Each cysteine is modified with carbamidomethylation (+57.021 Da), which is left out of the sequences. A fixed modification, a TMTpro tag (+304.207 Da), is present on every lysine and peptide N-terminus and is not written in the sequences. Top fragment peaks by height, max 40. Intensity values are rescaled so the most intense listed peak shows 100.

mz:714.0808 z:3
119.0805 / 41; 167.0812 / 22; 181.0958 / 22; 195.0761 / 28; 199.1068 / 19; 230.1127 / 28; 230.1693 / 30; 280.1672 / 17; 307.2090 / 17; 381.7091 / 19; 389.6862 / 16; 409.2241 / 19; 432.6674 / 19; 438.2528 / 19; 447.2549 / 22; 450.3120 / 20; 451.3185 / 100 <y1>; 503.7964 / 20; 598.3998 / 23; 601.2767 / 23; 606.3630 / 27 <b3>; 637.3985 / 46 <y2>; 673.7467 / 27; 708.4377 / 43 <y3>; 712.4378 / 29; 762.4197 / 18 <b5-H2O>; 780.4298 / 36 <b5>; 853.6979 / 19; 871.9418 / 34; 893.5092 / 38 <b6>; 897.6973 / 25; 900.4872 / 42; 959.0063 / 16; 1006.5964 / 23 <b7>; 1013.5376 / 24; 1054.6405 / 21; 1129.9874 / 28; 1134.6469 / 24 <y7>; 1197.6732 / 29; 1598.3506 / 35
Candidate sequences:
* MGISSLLPSLEAWK (high)
PTMs: only the fixed ones; Formula: C86[13C]14H164N18[15N]4O26S; Theoretical neutral mass: 2139.2259 Da; Matched intensity: 32%; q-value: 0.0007; Organism: Homo sapiens; Termini: one end was not made by the enzyme

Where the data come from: Sample source (organism): Homo sapiens. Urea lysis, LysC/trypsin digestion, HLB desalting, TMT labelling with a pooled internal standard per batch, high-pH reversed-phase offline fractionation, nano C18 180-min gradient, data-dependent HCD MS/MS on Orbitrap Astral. The sample: run type: fraction series; material: spinal cord tissue; extract: high-pH reversed-phase peptide fraction; fraction: 43. The proteins underwent trypsin digestion. Data were collected with HCD fragmentation on Orbitrap Astral.